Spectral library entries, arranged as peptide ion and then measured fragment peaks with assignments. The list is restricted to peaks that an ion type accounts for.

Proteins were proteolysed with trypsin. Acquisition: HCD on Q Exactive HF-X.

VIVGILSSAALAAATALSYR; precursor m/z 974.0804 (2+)
1352.7336  1000 y14+; 369.2544  961 b4+; 923.5059  958 y9+; 1107.6290  822 y11+; 852.4682  768 y8+
1465.8199  748 y15+; 482.3401  730 b5+; 1036.5911  618 y10+; 213.1624  604 b2+; 383.2701  576 int. IVGI
1265.7013  542 y13+; 1178.6671  518 y12+; 781.4302  459 y7+; 270.1844  424 int. IVG; 454.3451  357 a5+
185.1673  354 a2+; 710.3904  307 y6+; 425.2194  293 y3+; 595.4257  247 b6+; 609.3439  180 y5+
538.3034  168 y4+; 341.2593  163 a4+; 1635.9241  150 y17+; 911.5674  149 b10+; 822.5209  129 b9-H2O+
175.1211  126 y1+; 312.2321  107 b3+; 338.1867  95 y2+; 567.4313  89 a6+; 284.2007  87 int. GIL
Confidence: confident

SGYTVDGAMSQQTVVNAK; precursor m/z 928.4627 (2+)
1348.6725  1000 y13+; 391.1663  723 b4-H2O+; 136.0775  694 immonium Y; 1105.5819  656 y10+; 431.2661  651 y4+
974.5399  610 y9+; 332.1974  604 y3+; 1233.6418  586 y12+; 490.2337  425 b5-H2O+; 409.1759  380 b4+
1088.5625  378 y10-NH3+; 308.1286  330 b3+; 147.1148  323 y1+; 218.1529  252 y2+; 129.1040  247 y1-H2O+
1087.5714  240 y10-H2O+; 530.3370  235 y5+; 631.3895  220 y6+; 733.3260  216 b8-H2O+; 759.4485  210 y7+
1447.7419  210 y14+; 1176.6138  189 y11+; 887.5056  184 y8+; 216.0996  143 int. SQ
Confidence: confident

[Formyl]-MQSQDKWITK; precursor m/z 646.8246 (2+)
129.1040  1000 y1-H2O+; 101.0726  971 immonium Q; 248.1635  948 y2+; 147.1148  861 y1+; 638.3227  462 p-H2O++ isotope
288.1026  447 b2+; 130.0881  427 y1-NH3+; 1005.5446  401 y8+; 932.4057  331 b7+; 637.8220  319 p-H2O++
160.0448  292 b1+; 790.4567  252 y6+
Confidence: probable